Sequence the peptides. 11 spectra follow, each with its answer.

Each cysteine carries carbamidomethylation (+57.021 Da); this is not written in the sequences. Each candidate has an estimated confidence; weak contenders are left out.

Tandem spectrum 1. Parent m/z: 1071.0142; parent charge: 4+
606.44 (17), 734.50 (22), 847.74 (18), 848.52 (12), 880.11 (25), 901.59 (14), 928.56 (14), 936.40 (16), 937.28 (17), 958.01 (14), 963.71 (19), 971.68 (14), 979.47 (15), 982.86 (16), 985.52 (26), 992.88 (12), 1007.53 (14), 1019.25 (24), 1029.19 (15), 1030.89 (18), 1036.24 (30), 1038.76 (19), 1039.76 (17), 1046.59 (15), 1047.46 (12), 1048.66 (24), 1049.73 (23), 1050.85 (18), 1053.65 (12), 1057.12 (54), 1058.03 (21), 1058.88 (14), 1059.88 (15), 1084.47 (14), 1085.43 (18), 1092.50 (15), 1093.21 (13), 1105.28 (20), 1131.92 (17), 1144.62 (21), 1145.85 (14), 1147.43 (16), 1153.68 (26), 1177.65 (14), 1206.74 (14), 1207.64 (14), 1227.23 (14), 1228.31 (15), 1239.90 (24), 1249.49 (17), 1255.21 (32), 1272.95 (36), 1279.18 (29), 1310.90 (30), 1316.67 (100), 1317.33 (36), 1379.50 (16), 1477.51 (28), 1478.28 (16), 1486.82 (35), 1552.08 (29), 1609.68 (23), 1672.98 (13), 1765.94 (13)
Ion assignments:
mz,ion
606.44,y6
734.50,y7
847.74,y8
979.47,b9
1007.53,y9
1046.59,y10-18
1047.46,y10-18 iso1
1057.12,y20^2
1085.43,b20^2
1092.50,y21^2
1206.74,b23^2
1477.51,b28-18^2
1552.08,b29^2
1609.68,b30^2
Likeliest peptide: AYEDSPGCVVLNENPLILLAGDAFSHSTMDGCIQSAISTK
ID confidence: probable, 90%
Mods: only the fixed ones | Chemical formula: C183H290N48O64S3 | Precursor error: +4.7 ppm | Matched intensity: 22%

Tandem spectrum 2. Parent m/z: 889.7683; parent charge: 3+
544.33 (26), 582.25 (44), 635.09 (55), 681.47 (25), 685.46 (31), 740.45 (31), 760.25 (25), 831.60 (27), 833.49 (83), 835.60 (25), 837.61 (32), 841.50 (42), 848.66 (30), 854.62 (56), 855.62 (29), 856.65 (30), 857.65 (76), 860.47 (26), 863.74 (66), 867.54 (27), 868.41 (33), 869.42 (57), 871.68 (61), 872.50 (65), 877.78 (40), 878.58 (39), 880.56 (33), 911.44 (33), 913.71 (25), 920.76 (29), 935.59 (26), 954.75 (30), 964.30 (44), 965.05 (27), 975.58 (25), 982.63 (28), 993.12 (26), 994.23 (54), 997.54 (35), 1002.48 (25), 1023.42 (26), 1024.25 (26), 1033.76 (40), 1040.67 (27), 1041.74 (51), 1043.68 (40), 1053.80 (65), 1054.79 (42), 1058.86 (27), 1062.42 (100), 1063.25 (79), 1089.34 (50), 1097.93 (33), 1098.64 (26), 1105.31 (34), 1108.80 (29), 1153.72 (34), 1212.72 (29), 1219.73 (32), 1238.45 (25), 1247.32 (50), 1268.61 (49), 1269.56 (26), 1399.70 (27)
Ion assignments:
mz,ion
544.33,b5
582.25,y4
681.47,y5
685.46,y11^2
740.45,b7
841.50,b8
857.65,y14^2
911.44,y7
935.59,b17-18^2
964.30,y16^2
994.23,b18^2
1023.42,y8-17
1040.67,y8
1043.68,b19^2
1062.42,y18^2
1097.93,y19^2
1247.32,b22^2
1268.61,y10
1269.56,y10 iso1
1399.70,b13
Likeliest peptide: IIDMAPVTITDQTPMEMVVEMFR
ID confidence: secure, 99%
Mods: none | Chemical formula: C116H191N27O36S4 | Precursor error: +0.1 ppm | Matched intensity: 33%

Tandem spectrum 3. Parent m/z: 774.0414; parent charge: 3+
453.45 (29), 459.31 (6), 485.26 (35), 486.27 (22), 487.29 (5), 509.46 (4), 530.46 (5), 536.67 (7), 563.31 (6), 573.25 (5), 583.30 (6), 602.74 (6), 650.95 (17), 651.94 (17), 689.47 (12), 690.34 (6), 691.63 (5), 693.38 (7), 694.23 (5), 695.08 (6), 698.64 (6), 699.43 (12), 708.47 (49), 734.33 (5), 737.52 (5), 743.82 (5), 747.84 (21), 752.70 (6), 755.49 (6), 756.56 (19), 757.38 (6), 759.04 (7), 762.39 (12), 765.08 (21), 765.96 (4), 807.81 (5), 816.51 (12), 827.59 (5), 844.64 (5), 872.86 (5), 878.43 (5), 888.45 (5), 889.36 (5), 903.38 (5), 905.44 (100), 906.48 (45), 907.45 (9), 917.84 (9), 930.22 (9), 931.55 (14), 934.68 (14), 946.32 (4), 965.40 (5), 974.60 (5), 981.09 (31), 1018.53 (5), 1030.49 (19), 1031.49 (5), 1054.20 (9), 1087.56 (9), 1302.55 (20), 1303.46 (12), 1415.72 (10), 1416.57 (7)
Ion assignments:
mz,ion
453.45,y8^2 or b4
459.31,y4
530.46,y5
693.38,y6
699.43,b14-18^2
708.47,b14^2
747.84,b15-18^2
756.56,b7
757.38,b7 iso1
888.45,y8-17
905.44,y8
906.48,y8 iso1
930.22,b9
931.55,b18^2
934.68,y18^2
981.09,b19^2
1018.53,y9
1030.49,b20^2
1302.55,b13
1303.46,b13 iso1
1415.72,b14
1416.57,b14 iso1
Likeliest peptide: EPLLSSESSAADDIPDYAVVNK
ID confidence: probable, 90%
Mods: none | Chemical formula: C100H158N24O39 | Precursor error: -4.1 ppm | Matched intensity: 56%

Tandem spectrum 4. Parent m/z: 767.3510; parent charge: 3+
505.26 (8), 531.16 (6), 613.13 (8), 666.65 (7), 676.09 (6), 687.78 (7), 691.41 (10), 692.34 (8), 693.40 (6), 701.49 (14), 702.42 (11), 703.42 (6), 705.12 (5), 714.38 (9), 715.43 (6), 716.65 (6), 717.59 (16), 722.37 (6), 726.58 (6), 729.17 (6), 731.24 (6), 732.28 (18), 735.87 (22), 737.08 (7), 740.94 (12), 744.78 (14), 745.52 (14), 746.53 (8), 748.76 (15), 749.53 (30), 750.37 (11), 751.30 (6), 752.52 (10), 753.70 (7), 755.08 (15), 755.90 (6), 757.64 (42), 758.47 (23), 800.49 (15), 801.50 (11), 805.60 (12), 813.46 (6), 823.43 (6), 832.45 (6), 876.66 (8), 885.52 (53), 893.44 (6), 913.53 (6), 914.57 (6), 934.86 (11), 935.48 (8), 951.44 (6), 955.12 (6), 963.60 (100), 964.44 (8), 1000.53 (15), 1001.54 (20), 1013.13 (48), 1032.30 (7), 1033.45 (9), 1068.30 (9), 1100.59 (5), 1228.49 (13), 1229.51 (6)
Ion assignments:
mz,ion
531.16,b5
691.41,b6
705.12,y12^2
714.38,y6
715.43,y6 iso1
748.76,y13^2
805.60,y14^2
885.52,y15^2
934.86,y16^2
963.60,y17^2
1013.13,y18^2
Likeliest peptide: DCVGVCNSEIDHSLTPNLNR
ID confidence: secure, 99%
Mods: only the fixed ones | Chemical formula: C92H150N30O35S2 | Precursor error: -0.4 ppm | Matched intensity: 33%

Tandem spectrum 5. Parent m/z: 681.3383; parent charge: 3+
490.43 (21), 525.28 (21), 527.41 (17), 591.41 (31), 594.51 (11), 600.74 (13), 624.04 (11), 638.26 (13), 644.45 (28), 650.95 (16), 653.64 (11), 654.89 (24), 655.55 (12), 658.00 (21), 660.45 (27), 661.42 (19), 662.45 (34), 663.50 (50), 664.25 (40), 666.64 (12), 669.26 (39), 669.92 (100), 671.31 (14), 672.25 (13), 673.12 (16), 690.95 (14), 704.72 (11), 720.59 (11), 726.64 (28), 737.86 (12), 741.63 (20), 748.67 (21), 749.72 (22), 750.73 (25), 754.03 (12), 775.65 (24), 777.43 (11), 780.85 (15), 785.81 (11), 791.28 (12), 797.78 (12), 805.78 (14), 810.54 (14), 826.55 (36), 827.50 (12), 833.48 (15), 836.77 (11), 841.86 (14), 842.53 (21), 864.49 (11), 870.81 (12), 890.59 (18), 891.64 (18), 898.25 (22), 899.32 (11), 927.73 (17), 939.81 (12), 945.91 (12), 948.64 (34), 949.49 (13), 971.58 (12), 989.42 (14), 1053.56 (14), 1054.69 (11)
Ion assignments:
mz,ion
490.43,y4
525.28,b5-18
527.41,y9^2
591.41,y5
644.45,y6-18
662.45,y6
690.95,b12^2
726.64,b13^2
750.73,y13^2
775.65,y7
842.53,b8
890.59,y8
898.25,b16^2
948.64,b17^2
1053.56,y9
1054.69,y9 iso1
Likeliest peptide: EAENVDALFYDIATELTK
ID confidence: secure, 99%
Mods: none | Chemical formula: C91H140N20O33 | Precursor error: +1.9 ppm | Matched intensity: 29%

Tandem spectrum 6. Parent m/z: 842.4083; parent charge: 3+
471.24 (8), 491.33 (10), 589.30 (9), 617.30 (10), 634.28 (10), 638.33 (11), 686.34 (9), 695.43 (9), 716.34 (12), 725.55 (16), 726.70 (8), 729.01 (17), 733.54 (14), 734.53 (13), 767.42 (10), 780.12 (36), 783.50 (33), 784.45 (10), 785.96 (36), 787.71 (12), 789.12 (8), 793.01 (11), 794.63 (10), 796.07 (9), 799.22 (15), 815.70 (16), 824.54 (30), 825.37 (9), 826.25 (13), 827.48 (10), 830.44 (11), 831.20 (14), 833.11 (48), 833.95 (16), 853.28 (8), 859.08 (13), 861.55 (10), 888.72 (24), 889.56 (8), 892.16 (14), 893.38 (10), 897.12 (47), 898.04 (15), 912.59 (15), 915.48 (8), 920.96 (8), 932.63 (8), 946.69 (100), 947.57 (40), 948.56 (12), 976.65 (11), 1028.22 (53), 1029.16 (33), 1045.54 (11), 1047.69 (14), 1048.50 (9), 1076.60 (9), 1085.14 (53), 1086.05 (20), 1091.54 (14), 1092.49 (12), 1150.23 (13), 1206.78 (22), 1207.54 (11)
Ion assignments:
mz,ion
471.24,b4
617.30,b5-17 or y10-18^2
634.28,b5
716.34,b6-17
783.50,y13^2
785.96,y19^3
833.11,y14^2
861.55,b7
897.12,y15^2
932.63,a8
946.69,y16^2
1028.22,y17^2
1085.14,y18^2
1206.78,y20^2
Likeliest peptide: LGWNYVQVVQSNDEYHDIAFK
ID confidence: probable, 90%
Mods: none | Chemical formula: C116H165N29O35 | Precursor error: +0.3 ppm | Matched intensity: 39%

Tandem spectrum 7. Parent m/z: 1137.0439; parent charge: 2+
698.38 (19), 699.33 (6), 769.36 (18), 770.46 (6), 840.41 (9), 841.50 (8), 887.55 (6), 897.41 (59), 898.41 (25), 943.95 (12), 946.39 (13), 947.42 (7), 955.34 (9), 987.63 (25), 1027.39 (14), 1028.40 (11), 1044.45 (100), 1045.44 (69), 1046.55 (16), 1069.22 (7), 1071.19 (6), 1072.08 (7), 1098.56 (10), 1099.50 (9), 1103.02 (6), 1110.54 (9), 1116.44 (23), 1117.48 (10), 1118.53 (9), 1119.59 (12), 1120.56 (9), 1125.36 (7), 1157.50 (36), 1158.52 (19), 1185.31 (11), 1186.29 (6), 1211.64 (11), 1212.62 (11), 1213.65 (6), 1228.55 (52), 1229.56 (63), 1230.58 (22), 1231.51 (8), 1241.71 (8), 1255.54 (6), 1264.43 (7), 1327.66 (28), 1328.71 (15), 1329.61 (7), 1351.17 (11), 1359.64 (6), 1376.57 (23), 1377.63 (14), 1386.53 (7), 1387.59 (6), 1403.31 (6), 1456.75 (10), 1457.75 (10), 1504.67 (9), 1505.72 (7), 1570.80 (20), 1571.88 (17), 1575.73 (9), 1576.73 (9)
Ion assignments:
mz,ion
698.38,y6
699.33,y6 iso1
769.36,y7
770.46,y7 iso1
840.41,y8
897.41,y9
898.41,y9 iso1
943.95,y18^2
946.39,b9
947.42,b9 iso1
987.63,y19^2
1027.39,b10-18
1044.45,y10
1098.56,b11-18
1116.44,b11
1117.48,b11 iso1
1157.50,y11
1158.52,y11 iso1
1211.64,b12-18 or y12-17
1228.55,y12
1229.56,b12
1230.58,b12 iso1
1327.66,y13
1328.71,y13 iso1
1359.64,b13-17
1376.57,b13
1377.63,b13 iso1
1456.75,y14
1457.75,y14 iso1
1504.67,b15
1505.72,b15 iso1
1570.80,y15
1571.88,y15 iso1
1575.73,b16
1576.73,b16 iso1
Likeliest peptide: DAISCGVNEVAIFGAASETFSK
ID confidence: secure, 99%
Mods: only the fixed ones | Chemical formula: C98H153N25O35S | Precursor error: +2.2 ppm | Matched intensity: 71%

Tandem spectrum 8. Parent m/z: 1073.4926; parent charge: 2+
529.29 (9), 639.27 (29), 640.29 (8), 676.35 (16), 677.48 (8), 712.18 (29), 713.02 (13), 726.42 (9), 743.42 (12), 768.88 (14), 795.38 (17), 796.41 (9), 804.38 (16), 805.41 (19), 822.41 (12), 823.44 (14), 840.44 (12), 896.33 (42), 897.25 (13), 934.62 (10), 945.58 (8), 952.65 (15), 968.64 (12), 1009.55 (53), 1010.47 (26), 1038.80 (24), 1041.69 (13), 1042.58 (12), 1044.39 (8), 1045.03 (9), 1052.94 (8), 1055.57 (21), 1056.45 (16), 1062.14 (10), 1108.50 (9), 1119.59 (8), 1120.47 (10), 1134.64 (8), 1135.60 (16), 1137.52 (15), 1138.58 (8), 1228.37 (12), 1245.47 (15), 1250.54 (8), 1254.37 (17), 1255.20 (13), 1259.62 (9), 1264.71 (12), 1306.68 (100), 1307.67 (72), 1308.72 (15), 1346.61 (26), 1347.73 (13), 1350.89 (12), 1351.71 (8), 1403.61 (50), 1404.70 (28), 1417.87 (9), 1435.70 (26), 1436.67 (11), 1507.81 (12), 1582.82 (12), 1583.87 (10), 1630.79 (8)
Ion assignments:
mz,ion
639.27,y5
640.29,y5 iso1
795.38,y7
796.41,y7 iso1
822.41,b8-18
823.44,b8-17
840.44,b8
896.33,y8
897.25,y8 iso1
1009.55,y9
1010.47,y9 iso1
1108.50,y10
1119.59,b11-18
1120.47,b11-17
1137.52,b11
1138.58,b11 iso1
1250.54,b12
1306.68,y12
1307.67,y12 iso1
1435.70,y13
1436.67,y13 iso1
1507.81,b15
1582.82,y14
1583.87,y14 iso1
Likeliest peptide: STGGNFFEPTVLTGVSDDM[+15.9949]R
ID confidence: probable, 90%
Mods: oxidation on M19 | Chemical formula: C91H140N24O34S | Precursor error: +1.0 ppm | Matched intensity: 48%

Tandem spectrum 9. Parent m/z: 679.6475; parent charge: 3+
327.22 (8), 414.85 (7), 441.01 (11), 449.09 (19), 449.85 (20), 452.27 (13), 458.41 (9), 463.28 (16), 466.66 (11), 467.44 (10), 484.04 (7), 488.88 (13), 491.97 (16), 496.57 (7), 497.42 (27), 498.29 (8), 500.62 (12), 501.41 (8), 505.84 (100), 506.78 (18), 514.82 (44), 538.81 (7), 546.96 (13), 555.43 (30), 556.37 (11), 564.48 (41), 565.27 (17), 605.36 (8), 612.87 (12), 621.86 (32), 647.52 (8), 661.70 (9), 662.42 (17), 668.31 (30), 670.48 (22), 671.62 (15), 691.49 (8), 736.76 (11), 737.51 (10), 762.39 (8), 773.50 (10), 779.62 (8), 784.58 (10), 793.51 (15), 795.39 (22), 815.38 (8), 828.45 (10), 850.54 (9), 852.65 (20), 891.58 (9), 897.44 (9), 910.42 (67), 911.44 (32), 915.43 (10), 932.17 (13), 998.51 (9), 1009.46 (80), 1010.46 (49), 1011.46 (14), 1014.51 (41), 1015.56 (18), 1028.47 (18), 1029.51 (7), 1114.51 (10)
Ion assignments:
mz,ion
414.85,b7^2
452.27,y3
458.41,b8^2
514.82,b9^2
555.43,b10-18^2
564.48,b10^2
565.27,y4
605.36,y10^2
612.87,b11-18^2
621.86,b11^2
662.42,y11^2 or y5-18
670.48,b12-18^2
736.76,b13^2
793.51,b14^2
795.39,y6
828.45,b7
850.54,b15^2
910.42,y7
911.44,y7 iso1
915.43,b8
932.17,b16^2
1009.46,y8
1010.46,y8 iso1
1028.47,b9
1029.51,b9 iso1
Likeliest peptide: ERDNQANSIVDDDINYR
ID confidence: secure, 99%
Mods: none | Chemical formula: C82H129N27O34 | Precursor error: +0.6 ppm | Matched intensity: 50%

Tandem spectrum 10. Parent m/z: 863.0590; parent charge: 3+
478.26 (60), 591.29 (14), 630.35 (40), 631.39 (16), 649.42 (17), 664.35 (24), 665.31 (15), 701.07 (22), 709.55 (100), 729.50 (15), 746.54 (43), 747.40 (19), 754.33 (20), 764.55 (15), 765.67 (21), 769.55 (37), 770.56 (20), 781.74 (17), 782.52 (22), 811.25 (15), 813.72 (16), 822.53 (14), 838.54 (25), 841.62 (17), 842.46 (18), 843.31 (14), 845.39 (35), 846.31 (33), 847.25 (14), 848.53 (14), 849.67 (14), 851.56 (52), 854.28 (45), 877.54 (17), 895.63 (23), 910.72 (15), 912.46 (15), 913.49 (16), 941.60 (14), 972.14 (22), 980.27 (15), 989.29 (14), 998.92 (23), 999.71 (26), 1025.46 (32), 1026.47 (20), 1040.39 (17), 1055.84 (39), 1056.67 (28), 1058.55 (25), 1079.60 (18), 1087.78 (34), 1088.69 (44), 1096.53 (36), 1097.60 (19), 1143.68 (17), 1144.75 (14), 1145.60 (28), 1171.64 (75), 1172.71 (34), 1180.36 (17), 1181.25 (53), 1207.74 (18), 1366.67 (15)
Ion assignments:
mz,ion
478.26,y4
591.29,y5
746.54,y12^2
754.33,y6
781.74,y13^2
838.54,y14^2
912.46,b9
989.29,y17^2
998.92,b18^2
1025.46,b10
1026.47,b10 iso1
1055.84,b19^2
1087.78,y19^2
1096.53,b11
1097.60,b11 iso1
1180.36,y21^2
Likeliest peptide: NIANPTGMLLASCDM[+15.9949]LDYIGCNK
ID confidence: probable, 90%
Mods: oxidation on M15 | Chemical formula: C107H175N29O37S4 | Precursor error: -1.3 ppm | Matched intensity: 26%

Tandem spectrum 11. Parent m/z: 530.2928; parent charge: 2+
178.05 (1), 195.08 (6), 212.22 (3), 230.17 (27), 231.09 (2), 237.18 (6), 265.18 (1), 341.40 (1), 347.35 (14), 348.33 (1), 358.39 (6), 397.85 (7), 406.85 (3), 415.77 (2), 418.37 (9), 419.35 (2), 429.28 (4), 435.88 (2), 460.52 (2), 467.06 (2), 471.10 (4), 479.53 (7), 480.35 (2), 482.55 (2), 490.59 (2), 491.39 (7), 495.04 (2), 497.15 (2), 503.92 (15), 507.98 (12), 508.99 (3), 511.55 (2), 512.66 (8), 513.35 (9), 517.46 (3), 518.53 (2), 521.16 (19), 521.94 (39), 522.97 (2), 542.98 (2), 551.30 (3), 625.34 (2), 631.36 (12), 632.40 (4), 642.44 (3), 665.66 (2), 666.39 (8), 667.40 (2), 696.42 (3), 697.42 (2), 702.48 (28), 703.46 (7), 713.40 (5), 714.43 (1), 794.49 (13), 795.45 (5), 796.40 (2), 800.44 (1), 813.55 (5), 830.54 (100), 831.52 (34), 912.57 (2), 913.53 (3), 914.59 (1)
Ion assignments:
mz,ion
212.22,b2-18
230.17,b2
347.35,y3
415.77,y8^2
418.37,y4
419.35,y4 iso1
429.28,b4
517.46,y5
521.16,precursor-18^2
625.34,b6-17
631.36,y6
632.40,y6 iso1
642.44,b6
696.42,b7-17
697.42,b7-17 iso1
702.48,y7
703.46,y7 iso1
713.40,b7
714.43,b7 iso1
800.44,b8
813.55,y8-17
830.54,y8
831.52,y8 iso1
913.53,b9
914.59,b9 iso1
Likeliest peptide: TQQANVASLK
ID confidence: secure, 99%
Mods: none | Chemical formula: C44H78N14O16 | Precursor error: -0.9 ppm | Matched intensity: 60%

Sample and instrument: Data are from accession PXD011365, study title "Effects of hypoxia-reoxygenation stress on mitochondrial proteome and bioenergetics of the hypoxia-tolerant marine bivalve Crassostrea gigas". The sample material stems from Magallana gigas. The enzyme used for digestion was trypsin. Low-resolution MS/MS; allow 0.5 m/z on fragment masses.